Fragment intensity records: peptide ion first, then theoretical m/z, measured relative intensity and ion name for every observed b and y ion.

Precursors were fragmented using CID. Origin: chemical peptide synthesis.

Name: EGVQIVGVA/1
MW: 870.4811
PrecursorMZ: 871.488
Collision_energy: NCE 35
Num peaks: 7
414.198 1 b4
527.282 6 b5
586.356 2 y6
626.351 20 b6
683.372 11 b7
685.424 1 y7
782.441 100 b8

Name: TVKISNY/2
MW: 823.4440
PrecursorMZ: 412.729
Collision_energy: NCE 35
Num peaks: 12
182.081 15 y1
201.123 32 b2
296.124 6 y2
322.192 1 b6++
329.218 3 b3
383.156 2 y3
442.302 3 b4
496.240 5 y4
529.334 6 b5
624.335 100 y5
643.377 21 b6
723.404 1 y6

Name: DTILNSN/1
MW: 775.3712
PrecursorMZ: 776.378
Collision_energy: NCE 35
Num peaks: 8
330.166 18 b3
334.136 26 y3
443.250 45 b4
447.220 34 y4
557.293 70 b5
560.304 28 y5
644.325 100 b6
661.352 1 y6

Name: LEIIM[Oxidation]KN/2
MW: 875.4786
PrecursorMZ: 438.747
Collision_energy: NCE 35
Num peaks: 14
133.061 4 y1
243.134 65 b2
261.156 5 y2
317.683 8 y5++
356.218 18 b3
372.720 6 b6++
382.205 6 y6++
408.191 26 y3
469.302 5 b4
521.275 33 y4
616.337 7 b5
634.359 100 y5
744.432 13 b6
763.402 7 y6

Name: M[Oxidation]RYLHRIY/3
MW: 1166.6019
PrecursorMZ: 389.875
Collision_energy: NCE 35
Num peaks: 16
182.081 12 y1
234.107 7 b3++
290.649 4 b4++
295.165 57 y2
304.144 7 b2
351.208 9 y5++
359.179 100 b5++
432.740 4 y6++
437.229 62 b6++
451.266 59 y3
467.207 34 b3
493.771 30 b7++
510.791 5 y7++
580.291 27 b4
588.325 64 y4
701.409 2 y5

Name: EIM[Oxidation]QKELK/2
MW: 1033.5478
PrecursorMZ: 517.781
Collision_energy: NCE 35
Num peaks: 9
260.197 100 y2
389.239 15 y3
396.718 31 y6++
453.260 38 y7++
645.393 15 y5
646.323 8 b5
775.365 62 b6
792.428 23 y6
888.450 15 b7

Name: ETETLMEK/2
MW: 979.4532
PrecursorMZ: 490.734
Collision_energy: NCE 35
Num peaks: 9
147.113 4 y1
231.098 4 b2
276.155 26 y2
375.689 4 y6++
407.196 100 y3
426.213 3 y7++
520.280 43 y4
621.328 36 y5
750.370 10 y6

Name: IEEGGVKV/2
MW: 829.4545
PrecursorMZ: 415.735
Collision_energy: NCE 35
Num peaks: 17
118.086 2 y1
230.150 2 y5++
243.134 7 b2
246.181 100 y2
294.671 6 y6++
345.250 6 y3
357.195 76 b7++
359.193 7 y7++
372.177 6 b3
402.271 11 y4
429.198 2 b4
459.293 19 y5
486.219 2 b5
585.288 26 b6
588.335 17 y6
713.383 40 b7
717.378 31 y7

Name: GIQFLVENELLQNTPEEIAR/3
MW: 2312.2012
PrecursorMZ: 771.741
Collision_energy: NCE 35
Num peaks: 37
244.645 1 y4++
246.156 8 y2
299.171 12 b3
357.693 13 y6++
359.240 11 y3
408.217 5 y7++
446.240 41 b4
465.238 4 y8++
488.283 9 y4
529.267 20 y9++
559.324 46 b5
585.809 13 y10++
617.325 7 y5
642.351 16 y11++
658.392 98 b6
706.873 12 y12++
714.378 100 y6
763.894 1 y13++
787.435 22 b7
815.426 24 y7
828.415 79 y14++
877.950 36 y15++
901.478 8 b8
929.469 25 y8
934.492 16 y16++
1008.026 20 y17++
1030.520 14 b9
1057.527 13 y9
1072.055 8 y18++
1128.597 3 y19++
1143.604 20 b10
1170.611 4 y10
1256.688 15 b11
1283.695 2 y11
1384.747 5 b12
1498.790 2 b13
1599.838 3 b14

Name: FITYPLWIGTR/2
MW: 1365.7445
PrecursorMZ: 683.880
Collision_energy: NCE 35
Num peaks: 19
261.160 11 b2
333.188 6 y3
362.207 9 b3
421.748 12 y7++
446.272 8 y4
503.279 7 y8++
525.271 8 b4
553.803 6 y9++
610.345 3 y10++
622.324 2 b5
632.352 8 y5
735.408 3 b6
745.436 3 y6
842.488 100 y7
921.487 5 b7
1005.552 18 y8
1034.571 2 b8
1106.599 52 y9
1192.640 1 b10

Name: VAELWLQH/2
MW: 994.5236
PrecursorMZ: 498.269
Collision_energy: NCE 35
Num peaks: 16
156.077 43 y1
171.113 31 b2
284.135 14 y2
292.153 3 y4++
300.155 35 b3
348.695 3 y5++
397.219 56 y3
413.239 65 b4
448.735 22 y7++
583.299 100 y4
599.319 30 b5
696.383 51 y5
712.403 15 b6
825.425 74 y6
840.461 36 b7
896.462 8 y7

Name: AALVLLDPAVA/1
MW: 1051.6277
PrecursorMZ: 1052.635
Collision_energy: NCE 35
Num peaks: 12
355.234 2 b4
357.213 2 y4
468.318 4 b5
472.240 1 y5
581.402 10 b6
585.324 2 y6
696.429 32 b7
698.408 2 y7
793.482 1 b8
797.477 2 y8
864.519 13 b9
963.587 100 b10

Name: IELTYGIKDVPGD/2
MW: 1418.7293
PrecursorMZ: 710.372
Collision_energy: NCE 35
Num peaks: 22
243.134 3 b2
288.119 41 y3
356.218 2 b3
387.187 1 y4
457.266 2 b4
566.816 2 b10++
589.309 3 y11++
615.342 7 b11++
620.329 5 b5
630.309 16 y6
643.853 3 b12++
653.830 2 y12++
677.350 4 b6
743.393 3 y7
790.435 6 b7
800.415 16 y8
918.529 1 b8
963.478 10 y9
1033.556 2 b9
1064.526 6 y10
1132.625 100 b10
1177.610 6 y11

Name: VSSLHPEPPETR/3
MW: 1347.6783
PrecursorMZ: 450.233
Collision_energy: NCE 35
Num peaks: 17
187.108 10 b2
276.167 6 y2
300.161 10 y5++
375.693 5 b7++
413.209 14 y7++
424.219 2 b8++
481.738 4 y8++
502.262 2 y4
524.283 4 b5
537.267 5 b10++
538.280 5 y9++
581.796 73 y10++
587.791 2 b11++
599.315 7 y5
625.312 100 y11++
750.378 2 b7
825.410 3 y7